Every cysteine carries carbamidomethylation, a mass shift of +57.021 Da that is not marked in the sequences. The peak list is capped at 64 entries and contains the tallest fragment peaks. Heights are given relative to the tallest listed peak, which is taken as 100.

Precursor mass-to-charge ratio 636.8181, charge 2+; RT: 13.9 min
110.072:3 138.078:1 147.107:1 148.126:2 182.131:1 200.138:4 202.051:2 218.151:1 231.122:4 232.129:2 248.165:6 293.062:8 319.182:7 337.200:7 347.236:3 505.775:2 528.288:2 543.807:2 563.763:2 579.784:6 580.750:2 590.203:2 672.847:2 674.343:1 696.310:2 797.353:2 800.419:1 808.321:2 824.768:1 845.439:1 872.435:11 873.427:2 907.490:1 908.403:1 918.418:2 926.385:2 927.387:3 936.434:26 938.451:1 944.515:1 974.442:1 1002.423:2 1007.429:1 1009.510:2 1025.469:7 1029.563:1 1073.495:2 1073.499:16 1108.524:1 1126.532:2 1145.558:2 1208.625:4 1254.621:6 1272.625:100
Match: AKHPM(ox)DTEVTK (almost certain)
Molecular formula: C53H89N15O19S
Calculated monoisotopic mass: 1271.6180 Da
Error: +2.9 ppm
Cleavages seen: 6 of 10
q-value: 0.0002
Taxon: Homo sapiens
Precursor neutral mass: 1271.622 Da
Order not shown by the fragments: A1-K2, P4-D6, E8-V9
Peak labels: 1272.625 (parent) | 936.434 (y_8) | 872.435 (y_8-CH4SO) | 319.182 (b_3-H2O) | 1025.469 (b_9) | 337.200 (b_3) | 248.165 (y_2) | 200.138 (b_2) | 110.072 (Imm-H) | 563.763 (b_10++) | 696.310 (b_6) | 918.418 (y_8-H2O) | 1073.495 (y_9) | 1126.532 (b_10) | 797.353 (b_7) | 1108.524 (b_10-H2O) | 182.131 (b_2-H2O) | 674.343 (y_6-H2O) | 908.403 (b_8-H2O)

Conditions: Organisms in this study: Homo sapiens and Trypanosoma cruzi cruzi. Protease: trypsin. Acquisition was done on TripleTOF 6600.